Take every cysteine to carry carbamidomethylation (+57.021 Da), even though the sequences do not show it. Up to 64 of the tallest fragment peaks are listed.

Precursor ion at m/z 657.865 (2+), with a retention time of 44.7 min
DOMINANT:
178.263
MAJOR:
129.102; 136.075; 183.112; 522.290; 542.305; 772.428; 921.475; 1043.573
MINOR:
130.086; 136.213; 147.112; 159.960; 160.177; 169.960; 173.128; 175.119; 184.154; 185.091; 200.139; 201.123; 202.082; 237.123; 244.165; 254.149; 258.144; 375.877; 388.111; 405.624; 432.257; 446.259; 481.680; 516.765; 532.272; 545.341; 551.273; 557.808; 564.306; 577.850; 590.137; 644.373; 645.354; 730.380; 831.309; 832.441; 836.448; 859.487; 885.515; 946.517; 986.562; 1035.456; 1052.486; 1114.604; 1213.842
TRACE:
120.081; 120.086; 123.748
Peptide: LSAPSTLLQEQK
Confidence: 99%
Mods: none | Intensity explained: 36% | Cleavages seen: 7 of 11 | Observed mass: 1313.715 Da | Residues whose order the peaks leave open: L1-S2, T6-L7, Q9-Q11
Marked peaks:
ion	m/z
y9	1043.573
y9++	522.290
y1-H2O	129.102
b2-H2O	183.112
y8	946.517
b3-H2O	254.149
y1	147.112
y10++	557.808
y5	645.354
b2	201.123
y7	859.487
y10	1114.604
a2	173.128
y4	532.272
y2-NH3	258.144
y1-NH3	130.086
a3	244.165

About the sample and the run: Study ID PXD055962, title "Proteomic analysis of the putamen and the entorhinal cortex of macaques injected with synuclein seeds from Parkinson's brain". The proteins had been digested by trypsin. Instrument: Orbitrap Fusion Lumos, HCD.